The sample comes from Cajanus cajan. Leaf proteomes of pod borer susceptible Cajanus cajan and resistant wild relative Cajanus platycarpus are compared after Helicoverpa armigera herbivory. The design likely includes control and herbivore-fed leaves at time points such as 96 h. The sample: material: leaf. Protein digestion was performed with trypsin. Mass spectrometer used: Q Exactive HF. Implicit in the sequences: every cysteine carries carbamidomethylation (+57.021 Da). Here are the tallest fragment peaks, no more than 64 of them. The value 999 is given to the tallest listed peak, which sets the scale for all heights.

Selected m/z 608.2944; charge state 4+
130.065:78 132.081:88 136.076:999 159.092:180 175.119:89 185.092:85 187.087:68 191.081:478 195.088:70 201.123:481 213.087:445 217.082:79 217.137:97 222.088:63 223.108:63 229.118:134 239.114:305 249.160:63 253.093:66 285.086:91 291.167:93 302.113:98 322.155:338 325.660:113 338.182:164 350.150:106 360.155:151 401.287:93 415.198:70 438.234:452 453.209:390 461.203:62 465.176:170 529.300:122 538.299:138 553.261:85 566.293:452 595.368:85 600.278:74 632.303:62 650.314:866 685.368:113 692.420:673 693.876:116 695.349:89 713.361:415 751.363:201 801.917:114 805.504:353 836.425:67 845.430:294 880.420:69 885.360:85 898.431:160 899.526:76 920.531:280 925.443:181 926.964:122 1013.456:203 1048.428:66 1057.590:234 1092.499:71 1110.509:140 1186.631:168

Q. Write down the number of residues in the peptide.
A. 20 residues long.

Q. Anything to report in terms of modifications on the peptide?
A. Modifications to report: none.

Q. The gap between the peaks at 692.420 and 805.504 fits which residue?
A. Difference 113.084, in line with leucine or isoleucine (L/I) (residue mass 113.084).

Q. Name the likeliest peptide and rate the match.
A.
  YWDLYSSESLEHDLPGHLLR 0.90

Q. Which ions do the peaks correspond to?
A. {"y1": 175.119, "y3": 401.287, "y5": 595.368, "y6": 692.420, "y7": 805.504, "y8": 920.531, "y9": 1057.590, "y9++": 529.300, "y10": 1186.631, "y12++": 693.876, "y14++": 801.917, "y15++": 845.430, "y16++": 926.964, "b2": 350.150, "b3": 465.176, "y12-NH3++": 685.368, "y15-H2O++": 836.425, "a2": 322.155, "int. WDL": 415.198, "immonium Y": 136.076, "immonium W": 159.092}